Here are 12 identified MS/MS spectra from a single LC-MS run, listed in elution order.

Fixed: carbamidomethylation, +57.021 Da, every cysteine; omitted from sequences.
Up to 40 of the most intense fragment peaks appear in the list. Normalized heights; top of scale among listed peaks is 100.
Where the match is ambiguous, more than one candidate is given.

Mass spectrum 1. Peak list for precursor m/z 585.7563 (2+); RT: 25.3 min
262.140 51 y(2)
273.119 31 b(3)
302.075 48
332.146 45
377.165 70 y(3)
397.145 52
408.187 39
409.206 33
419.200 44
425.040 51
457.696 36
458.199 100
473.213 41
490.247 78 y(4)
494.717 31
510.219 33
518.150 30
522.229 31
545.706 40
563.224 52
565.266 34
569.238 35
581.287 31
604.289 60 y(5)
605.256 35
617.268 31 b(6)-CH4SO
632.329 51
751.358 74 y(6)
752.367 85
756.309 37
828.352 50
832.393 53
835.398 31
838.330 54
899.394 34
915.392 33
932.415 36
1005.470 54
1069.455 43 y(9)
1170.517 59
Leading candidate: TGNM[+15.9949]FNIDDK (very high)

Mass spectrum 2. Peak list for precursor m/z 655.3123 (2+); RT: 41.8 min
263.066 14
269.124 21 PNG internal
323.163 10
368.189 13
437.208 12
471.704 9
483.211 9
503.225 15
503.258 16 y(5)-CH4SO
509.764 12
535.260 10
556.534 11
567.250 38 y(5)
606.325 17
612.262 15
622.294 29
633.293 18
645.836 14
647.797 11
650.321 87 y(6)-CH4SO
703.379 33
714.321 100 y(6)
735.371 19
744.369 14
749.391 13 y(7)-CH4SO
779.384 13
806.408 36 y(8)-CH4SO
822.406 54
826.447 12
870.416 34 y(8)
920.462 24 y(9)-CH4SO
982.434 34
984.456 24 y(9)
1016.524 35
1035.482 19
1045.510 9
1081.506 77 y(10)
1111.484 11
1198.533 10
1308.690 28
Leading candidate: IDPNGVFGTSM[+15.9949]R (high)
Looks chimeric with: LSECSISSWSR, charge 2, m/z 656.30; its peaks: y(4) 535.260, y(5) 622.294, y(6) 735.371, y(7) 822.406, y(8) 982.434, y(9) 1111.484

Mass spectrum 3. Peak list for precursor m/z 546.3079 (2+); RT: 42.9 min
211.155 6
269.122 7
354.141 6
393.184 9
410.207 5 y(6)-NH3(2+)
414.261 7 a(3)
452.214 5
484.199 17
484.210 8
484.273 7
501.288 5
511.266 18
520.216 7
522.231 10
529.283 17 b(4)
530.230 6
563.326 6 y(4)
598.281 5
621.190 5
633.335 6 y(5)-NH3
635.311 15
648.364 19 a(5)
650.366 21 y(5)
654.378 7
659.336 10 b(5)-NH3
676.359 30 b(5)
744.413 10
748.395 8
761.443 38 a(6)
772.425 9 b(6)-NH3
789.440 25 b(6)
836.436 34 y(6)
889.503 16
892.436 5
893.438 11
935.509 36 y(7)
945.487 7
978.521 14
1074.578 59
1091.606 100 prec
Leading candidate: RVWSFLQR (very high)

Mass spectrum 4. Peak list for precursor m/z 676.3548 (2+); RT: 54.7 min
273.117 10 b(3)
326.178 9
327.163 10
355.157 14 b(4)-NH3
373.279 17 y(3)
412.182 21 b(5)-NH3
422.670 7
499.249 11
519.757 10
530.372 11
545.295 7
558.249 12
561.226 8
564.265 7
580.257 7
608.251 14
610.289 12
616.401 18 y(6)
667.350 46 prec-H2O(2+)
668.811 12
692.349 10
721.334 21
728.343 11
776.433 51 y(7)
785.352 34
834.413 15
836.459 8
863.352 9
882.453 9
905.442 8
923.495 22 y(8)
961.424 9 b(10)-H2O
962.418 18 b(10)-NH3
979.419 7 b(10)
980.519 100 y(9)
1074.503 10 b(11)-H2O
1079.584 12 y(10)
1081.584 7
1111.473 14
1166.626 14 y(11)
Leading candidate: QGSVGFCSGVILK (very high)

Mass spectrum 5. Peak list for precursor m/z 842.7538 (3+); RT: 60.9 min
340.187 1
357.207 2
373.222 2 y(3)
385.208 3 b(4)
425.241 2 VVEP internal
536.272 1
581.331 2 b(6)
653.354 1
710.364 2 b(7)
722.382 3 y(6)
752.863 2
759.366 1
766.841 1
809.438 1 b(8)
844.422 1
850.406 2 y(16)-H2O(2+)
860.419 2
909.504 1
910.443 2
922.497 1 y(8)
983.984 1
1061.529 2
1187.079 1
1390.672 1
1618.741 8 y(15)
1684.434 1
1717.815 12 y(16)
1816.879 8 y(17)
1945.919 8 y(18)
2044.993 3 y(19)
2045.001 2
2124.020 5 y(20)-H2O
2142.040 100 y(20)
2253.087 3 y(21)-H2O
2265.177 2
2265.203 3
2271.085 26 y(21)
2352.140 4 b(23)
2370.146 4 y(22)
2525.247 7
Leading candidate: GVVEPVEVVDNGDGTHTVSYVPTR (very high)

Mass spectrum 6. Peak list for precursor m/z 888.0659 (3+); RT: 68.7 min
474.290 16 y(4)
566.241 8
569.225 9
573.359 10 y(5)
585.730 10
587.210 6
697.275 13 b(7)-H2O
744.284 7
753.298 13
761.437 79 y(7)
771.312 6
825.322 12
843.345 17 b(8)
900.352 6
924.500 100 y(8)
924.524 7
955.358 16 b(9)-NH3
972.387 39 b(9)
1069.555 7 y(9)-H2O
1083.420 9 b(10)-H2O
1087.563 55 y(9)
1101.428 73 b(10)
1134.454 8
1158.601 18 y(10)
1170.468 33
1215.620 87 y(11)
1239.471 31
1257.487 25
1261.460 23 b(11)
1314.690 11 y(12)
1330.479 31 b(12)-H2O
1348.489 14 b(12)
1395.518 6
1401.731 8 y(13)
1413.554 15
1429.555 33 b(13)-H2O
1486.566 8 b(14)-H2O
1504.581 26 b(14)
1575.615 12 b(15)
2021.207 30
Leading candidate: NSGPTEEQEECSVGAYYSTVDVIK (very high)

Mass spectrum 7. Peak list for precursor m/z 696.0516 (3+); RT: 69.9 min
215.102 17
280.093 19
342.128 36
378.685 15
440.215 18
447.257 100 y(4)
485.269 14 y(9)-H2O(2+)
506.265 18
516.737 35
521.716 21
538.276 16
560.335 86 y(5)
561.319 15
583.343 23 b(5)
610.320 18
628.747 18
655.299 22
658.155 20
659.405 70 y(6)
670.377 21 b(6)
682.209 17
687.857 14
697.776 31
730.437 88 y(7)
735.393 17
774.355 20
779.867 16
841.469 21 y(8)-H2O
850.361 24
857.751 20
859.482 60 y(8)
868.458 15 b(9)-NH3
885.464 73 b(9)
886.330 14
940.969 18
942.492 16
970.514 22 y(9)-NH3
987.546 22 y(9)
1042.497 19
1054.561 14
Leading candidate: VLLQESTGGITQEAVLSNVK (high)

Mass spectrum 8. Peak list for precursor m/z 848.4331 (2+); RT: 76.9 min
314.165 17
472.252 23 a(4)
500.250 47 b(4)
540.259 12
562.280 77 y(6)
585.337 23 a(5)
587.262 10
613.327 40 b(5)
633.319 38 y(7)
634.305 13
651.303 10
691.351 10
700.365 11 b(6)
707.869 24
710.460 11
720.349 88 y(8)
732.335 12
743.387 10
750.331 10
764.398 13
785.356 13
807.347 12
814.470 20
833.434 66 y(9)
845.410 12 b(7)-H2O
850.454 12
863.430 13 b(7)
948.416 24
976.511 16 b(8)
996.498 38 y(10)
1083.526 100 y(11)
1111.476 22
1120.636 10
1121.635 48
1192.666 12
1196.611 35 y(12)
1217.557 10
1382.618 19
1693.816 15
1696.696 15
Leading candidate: ALEWISYISAPSGSSK (very high)

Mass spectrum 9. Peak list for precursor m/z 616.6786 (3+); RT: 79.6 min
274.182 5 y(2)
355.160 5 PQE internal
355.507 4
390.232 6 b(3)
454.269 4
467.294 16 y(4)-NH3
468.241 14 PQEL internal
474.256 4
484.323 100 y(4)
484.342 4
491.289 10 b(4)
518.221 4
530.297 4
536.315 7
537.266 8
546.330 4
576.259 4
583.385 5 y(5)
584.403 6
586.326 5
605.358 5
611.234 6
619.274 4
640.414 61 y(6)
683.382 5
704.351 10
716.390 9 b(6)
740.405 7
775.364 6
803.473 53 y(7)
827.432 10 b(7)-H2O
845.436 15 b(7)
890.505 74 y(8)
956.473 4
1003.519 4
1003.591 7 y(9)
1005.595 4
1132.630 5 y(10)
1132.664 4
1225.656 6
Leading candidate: LIYTPQELSYGVPIVR (very high)

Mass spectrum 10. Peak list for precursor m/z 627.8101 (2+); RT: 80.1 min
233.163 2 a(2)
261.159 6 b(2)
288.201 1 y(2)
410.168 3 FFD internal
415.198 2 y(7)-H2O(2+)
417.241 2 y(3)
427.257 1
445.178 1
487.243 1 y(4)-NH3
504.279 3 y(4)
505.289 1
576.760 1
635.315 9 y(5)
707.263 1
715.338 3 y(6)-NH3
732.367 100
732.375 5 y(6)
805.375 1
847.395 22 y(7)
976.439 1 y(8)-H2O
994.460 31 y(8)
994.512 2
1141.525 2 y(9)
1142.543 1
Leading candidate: LFFDPMSEIR (very high)

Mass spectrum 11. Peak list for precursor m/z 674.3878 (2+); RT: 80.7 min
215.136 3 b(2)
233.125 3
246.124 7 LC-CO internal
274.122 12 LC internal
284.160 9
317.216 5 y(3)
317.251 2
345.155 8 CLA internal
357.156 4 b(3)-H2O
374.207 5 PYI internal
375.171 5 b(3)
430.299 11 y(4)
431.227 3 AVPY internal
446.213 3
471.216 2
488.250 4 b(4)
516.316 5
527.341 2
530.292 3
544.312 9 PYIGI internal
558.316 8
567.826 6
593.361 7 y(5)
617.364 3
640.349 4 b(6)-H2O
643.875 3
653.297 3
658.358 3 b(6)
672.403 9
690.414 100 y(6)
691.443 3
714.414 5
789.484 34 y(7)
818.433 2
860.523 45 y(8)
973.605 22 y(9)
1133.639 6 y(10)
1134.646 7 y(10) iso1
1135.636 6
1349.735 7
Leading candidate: TLCLAVPYIGIK (very high)

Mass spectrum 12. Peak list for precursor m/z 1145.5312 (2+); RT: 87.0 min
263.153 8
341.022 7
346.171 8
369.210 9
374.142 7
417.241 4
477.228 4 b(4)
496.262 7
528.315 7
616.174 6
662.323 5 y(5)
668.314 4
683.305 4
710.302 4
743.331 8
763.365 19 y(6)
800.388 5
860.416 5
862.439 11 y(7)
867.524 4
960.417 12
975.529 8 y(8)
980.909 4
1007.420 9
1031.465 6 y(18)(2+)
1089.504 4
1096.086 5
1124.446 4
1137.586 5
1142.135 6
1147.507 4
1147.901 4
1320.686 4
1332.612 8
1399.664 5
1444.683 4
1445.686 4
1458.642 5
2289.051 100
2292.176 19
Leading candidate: DLTFSDVDSTSM[+15.9949]LVTWDVSR (high)

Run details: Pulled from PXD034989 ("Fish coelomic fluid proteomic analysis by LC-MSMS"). Proteins were cut into peptides with trypsin. MS/MS acquired on timsTOF Pro.